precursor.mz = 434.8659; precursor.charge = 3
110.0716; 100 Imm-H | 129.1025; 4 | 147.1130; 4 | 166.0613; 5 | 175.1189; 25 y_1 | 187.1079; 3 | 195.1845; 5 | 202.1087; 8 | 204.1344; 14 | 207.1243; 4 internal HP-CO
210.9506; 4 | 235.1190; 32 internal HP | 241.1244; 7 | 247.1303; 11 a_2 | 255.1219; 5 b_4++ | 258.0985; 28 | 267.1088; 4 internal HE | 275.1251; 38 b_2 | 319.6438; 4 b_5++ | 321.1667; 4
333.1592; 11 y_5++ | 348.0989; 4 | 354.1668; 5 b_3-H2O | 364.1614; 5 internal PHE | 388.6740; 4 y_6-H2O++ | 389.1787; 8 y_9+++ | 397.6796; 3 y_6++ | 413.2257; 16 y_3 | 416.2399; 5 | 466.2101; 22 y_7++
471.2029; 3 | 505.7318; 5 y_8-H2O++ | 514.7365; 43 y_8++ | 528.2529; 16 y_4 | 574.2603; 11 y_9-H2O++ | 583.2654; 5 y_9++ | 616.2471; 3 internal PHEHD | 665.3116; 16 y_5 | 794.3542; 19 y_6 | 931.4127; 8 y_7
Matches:
- HHPHEHDTHR, very high, 99%
Formula: C54H75N23O16 | Cleavages seen: 8 of 9 | Protein's organism: Homo sapiens | Observed mass: 1301.576 Da | Residues the ladder does not order: T8-H9

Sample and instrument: Organism of origin: Homo sapiens. Sample details: material: blood plasma. Fragmented by HCD.